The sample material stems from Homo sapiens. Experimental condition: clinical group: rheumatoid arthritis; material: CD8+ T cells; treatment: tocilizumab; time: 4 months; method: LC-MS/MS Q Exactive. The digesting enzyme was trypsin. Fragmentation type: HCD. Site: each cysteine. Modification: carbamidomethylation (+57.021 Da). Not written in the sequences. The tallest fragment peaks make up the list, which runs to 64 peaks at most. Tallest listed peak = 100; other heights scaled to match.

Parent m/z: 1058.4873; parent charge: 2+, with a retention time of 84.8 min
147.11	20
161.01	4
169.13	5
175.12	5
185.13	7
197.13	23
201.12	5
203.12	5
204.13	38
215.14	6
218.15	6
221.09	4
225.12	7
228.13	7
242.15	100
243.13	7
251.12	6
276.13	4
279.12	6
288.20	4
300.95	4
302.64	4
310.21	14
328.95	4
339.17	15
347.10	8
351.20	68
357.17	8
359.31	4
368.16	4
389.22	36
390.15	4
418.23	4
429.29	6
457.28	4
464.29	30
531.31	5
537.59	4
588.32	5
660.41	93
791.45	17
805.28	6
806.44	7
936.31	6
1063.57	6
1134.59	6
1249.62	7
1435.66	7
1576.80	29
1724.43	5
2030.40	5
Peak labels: y(1) +K at 147.11 | y(2) +G at 204.13 | y(3) +F at 351.20 | y(4) +I at 464.29 | y(6) +PV at 660.41 | y(7) +M at 791.45 | y(11) at 1134.59 | y(12) +D at 1249.62 | b(2) +IQ at 242.15 | b(3) +F at 389.22 | b(2)-NH3 at 225.12 | internal PV-CO at 169.13 | internal PV at 197.13 | internal FM-CO at 251.12 | internal QF at 276.13 | internal FM at 279.12 | internal PVI at 310.21 | internal CGE at 347.10 | internal PVIF at 457.28
Likeliest peptide: IQFMCGEDASNAMPVIFGK picked at isotope +1 (0.90)
Modified residues: only the fixed ones
Molecular formula: C92H143N23O28S3
Monoisotopic mass: 2113.9635 Da
Intensity explained: 71%
Bonds covered: 10 of 18
Protein match: Dedicator of cytokinesis protein 8 (DOCK8, Q8NF50)
Protein positions: 586-604
Measured neutral mass: 2114.960 Da (M+1 peak)
Order not fixed by the main ion series: I1-Q2, M4-E7, A9-A12, P14-V15